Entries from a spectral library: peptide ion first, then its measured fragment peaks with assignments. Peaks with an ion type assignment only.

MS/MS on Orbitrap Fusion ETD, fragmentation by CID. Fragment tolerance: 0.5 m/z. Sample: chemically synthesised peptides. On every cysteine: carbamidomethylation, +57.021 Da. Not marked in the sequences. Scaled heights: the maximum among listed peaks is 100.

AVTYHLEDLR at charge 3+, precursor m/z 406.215
523.92,100 y8^2
400.39,58 parent-H2O^3
171.03,7 b2
143.05,6 a2
564.48,4 y9-H2O^2
473.21,3 y7^2
391.85,2 y6^2
Estimated confidence: very strong

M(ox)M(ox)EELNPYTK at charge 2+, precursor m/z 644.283
508.21,100 y4
993.36,65 y8
864.36,56 y7
622.24,46 y5
780.21,43 b6
735.30,36 y6
635.16,26 parent-H2O^2
553.07,25 b4
294.99,18 b2
994.39,17 y8+i
509.18,17 y4+i
666.21,16 b5
865.34,12 y7+i
424.08,12 b3
1141.39,10 b9
736.42,9 y6+i
623.20,8 y5+i
1040.40,8 b8
781.15,7 b6+i
975.38,7 y8-H2O
248.09,7 y2
490.14,5 y4-H2O
1140.49,5 y9
763.19,5 b6-NH3
762.20,4 b6-H2O
231.09,4 y2-NH3
554.01,4 b4+i
667.11,4 b5+i
535.12,3 b4-H2O
846.35,3 y7-H2O
411.22,3 y3
752.23,3 a6
Estimated confidence: very strong